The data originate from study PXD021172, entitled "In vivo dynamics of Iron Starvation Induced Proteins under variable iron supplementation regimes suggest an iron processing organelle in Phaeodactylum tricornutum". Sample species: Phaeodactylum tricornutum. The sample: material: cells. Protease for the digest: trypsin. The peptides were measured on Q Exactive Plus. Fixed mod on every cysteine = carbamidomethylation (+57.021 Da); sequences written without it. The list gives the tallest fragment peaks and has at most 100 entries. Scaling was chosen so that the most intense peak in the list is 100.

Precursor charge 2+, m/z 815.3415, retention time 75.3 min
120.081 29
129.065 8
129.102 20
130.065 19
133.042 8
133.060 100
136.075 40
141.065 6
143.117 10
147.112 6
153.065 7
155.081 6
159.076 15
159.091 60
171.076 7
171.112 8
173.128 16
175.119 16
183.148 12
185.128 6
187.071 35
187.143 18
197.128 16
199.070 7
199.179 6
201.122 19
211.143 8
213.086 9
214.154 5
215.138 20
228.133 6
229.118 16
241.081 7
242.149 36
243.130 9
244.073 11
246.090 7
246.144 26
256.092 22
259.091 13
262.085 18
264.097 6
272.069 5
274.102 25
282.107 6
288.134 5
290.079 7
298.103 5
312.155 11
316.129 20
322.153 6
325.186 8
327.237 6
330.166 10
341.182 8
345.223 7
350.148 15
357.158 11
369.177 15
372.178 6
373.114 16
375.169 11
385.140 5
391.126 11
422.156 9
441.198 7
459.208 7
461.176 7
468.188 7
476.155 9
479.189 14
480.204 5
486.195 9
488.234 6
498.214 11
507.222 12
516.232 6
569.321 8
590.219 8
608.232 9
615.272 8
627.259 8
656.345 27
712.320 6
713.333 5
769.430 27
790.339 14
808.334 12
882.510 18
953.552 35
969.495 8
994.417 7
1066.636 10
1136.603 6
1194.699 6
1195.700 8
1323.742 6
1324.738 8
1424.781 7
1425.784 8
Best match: GESLEEYWECTLN - 0.99
Modifications: only the fixed ones
Molecular formula: C70H100N16O27S
Monoisotopic mass: 1628.6665 Da
Cleavages seen: 8 of 12
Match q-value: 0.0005
Observed mass: 1628.668 Da
Termini: one end was not made by the enzyme
Residues whose order the peaks leave open: G1-E2, L4-E5, E6-Y7, C10-T11
Fragment matches: imm C(cam) at 133.04, y1 at 133.06, imm Y at 136.08, a2 at 159.08, imm W at 159.09, b2 at 187.07, y2-H2O at 228.13, y2-NH3 at 229.12, y2 at 246.14, b3-H2O at 256.09, b3 at 274.10, y3-NH3 at 330.17, int(CTL-H2O) at 357.16, b4-H2O at 369.18, int(LEE) at 372.18, int(ECT-H2O) at 373.11, int(CTL) at 375.17, int(ECT) at 391.13, int(EEY) at 422.16, int(ESLE) at 459.21, int(WEC) at 476.16, int(EYW) at 479.19, a5 at 488.23, b5-H2O at 498.21, y4 at 507.22, b5 at 516.23, int(EEYW) at 608.23, b6-H2O at 627.26, b7 at 808.33, b8 at 994.42